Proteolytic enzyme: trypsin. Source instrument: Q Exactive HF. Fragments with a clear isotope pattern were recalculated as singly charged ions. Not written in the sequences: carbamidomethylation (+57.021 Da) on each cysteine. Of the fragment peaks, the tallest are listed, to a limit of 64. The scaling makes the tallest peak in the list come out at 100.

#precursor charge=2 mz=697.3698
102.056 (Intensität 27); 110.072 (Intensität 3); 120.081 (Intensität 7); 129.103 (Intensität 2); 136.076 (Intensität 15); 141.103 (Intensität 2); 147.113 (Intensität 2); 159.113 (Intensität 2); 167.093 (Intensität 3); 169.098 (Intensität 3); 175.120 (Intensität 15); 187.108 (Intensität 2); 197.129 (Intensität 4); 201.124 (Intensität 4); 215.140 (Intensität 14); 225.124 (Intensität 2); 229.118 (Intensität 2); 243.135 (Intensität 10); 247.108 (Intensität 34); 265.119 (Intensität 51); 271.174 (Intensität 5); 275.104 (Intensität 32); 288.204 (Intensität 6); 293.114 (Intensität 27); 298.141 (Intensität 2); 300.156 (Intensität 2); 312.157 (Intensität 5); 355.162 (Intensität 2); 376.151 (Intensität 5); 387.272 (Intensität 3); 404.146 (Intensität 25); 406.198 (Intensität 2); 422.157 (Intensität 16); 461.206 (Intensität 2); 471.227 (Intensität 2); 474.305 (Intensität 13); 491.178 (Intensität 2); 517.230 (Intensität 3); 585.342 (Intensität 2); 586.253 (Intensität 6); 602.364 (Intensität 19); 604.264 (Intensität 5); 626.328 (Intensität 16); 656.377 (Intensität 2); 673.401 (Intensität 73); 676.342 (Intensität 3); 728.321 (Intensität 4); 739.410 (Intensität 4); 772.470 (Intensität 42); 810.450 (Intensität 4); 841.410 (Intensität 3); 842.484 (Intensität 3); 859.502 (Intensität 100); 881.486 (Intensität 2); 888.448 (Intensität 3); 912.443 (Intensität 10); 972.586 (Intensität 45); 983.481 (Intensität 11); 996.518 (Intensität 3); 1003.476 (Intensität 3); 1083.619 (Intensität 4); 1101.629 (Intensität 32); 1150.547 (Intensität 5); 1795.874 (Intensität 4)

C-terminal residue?
That is arginine (R).

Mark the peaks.
175.12 → y1 +R
288.20 → y2 +L
387.27 → y3 +V
474.31 → y4 +S
602.36 → y5 +Q
673.40 → y6 +A
772.47 → y7 +V
859.50 → y8 +S
972.59 → y9 +L
1101.63 → y10 +E
293.11 → b2 +EY
422.16 → b3 +E
271.17 → y2-NH3
585.34 → y5-NH3
656.38 → y6-NH3
1083.62 → y10-H2O
275.10 → b2-H2O
404.15 → b3-H2O
517.23 → b4-H2O
604.26 → b5-H2O
102.06 → a1
265.12 → a2
159.11 → int SV-CO
169.10 → int SV-H2O
187.11 → int SV
201.12 → int LS
215.14 → int EL-CO
225.12 → int EL-H2O
243.14 → int EL
406.20 → int YEL
136.08 → imm(Y)

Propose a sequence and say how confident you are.
EYELSVAQSVLR - firm, 99%

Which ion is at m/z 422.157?
The signal at m/z 422.157 is annotated b3: the first 3 residues (EYE), charge 1+.

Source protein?
Major membrane protein I (mmpI2, A0ABY3YUV1), residues 255 to 266.

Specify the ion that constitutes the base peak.
The ion at m/z 859.502 is y8, corresponding to the last 8 residues (SVAQSVLR), charge 1+.